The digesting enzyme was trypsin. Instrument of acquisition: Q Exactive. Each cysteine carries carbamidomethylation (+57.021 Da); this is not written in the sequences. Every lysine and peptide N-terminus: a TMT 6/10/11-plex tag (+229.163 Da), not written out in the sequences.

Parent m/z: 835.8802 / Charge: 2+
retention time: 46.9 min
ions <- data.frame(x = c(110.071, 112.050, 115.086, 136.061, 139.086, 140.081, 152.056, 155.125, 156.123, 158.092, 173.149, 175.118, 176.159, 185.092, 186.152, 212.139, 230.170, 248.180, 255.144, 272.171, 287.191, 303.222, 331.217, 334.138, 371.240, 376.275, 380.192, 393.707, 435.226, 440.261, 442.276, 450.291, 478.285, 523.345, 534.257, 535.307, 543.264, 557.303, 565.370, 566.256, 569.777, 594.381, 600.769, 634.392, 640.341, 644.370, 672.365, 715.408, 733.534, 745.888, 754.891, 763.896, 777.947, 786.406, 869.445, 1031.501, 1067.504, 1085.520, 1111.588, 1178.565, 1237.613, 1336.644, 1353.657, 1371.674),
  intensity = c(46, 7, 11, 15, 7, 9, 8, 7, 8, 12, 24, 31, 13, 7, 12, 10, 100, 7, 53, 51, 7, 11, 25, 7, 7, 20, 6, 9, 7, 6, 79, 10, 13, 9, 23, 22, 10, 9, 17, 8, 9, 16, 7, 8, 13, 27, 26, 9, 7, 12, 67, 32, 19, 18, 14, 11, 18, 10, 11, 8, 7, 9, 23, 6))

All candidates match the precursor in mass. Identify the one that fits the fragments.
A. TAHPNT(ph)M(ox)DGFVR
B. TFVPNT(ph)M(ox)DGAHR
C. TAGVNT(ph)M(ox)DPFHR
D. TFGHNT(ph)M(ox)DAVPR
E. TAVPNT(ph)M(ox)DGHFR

Choice D (TFGHNT(ph)M(ox)DAVPR).

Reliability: confident
Assignments: 230.17 = intact tag; 442.28 = y4; 255.14 = y2-NH3; 272.17 = y2; 110.07 = imm. H; 175.12 = y1; 644.37 = a4; 672.37 = b4; 331.22 = b1; 535.31 = b3; 786.41 = b5; 869.45 = b6-H3PO4; 478.29 = b2; 640.34 = y6-CH4SO; 158.09 = y1-NH3; 303.22 = a1; 450.29 = a2; 557.30 = y5; 566.26 = b8-H3PO4++; 435.23 = b6-H3PO4++; 371.24 = y3